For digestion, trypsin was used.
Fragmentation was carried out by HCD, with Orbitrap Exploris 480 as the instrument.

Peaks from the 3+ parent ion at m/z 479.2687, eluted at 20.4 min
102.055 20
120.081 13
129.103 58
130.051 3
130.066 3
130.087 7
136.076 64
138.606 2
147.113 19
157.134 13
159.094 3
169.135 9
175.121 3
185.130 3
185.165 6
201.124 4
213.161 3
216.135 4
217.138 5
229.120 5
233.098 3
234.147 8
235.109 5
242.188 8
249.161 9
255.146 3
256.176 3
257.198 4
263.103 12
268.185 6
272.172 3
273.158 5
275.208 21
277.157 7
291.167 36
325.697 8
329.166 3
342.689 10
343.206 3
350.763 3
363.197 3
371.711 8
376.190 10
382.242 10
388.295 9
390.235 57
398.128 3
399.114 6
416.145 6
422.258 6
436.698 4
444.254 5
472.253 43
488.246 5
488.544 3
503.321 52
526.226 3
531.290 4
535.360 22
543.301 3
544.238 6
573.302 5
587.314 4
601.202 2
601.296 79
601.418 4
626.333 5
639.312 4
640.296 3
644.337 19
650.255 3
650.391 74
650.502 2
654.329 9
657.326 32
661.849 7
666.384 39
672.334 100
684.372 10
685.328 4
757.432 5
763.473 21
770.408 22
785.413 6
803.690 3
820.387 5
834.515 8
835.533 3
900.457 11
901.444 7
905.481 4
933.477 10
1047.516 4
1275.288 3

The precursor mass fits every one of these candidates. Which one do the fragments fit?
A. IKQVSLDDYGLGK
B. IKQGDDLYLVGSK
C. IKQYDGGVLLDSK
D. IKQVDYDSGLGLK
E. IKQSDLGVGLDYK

B
Ion matches (b and y): 3 for A, 12 for B, 4 for C, 3 for D and 4 for E.

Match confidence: very strong, 99%
Annotation: [(129.10, "y1-H2O"), (130.09, "y1-NH3"), (136.08, "imm(Y)"), (147.11, "y1"), (216.14, "y2-H2O"), (234.15, "y2"), (242.19, "b2"), (273.16, "y3-H2O"), (291.17, "y3"), (329.17, "b6++"), (390.24, "y4"), (416.15, "internal-QGDD"), (503.32, "y5"), (639.31, "b6-H2O"), (640.30, "b6-NH3"), (657.33, "b6"), (661.85, "y12++"), (666.38, "y6"), (770.41, "b7"), (905.48, "a8"), (933.48, "b8")]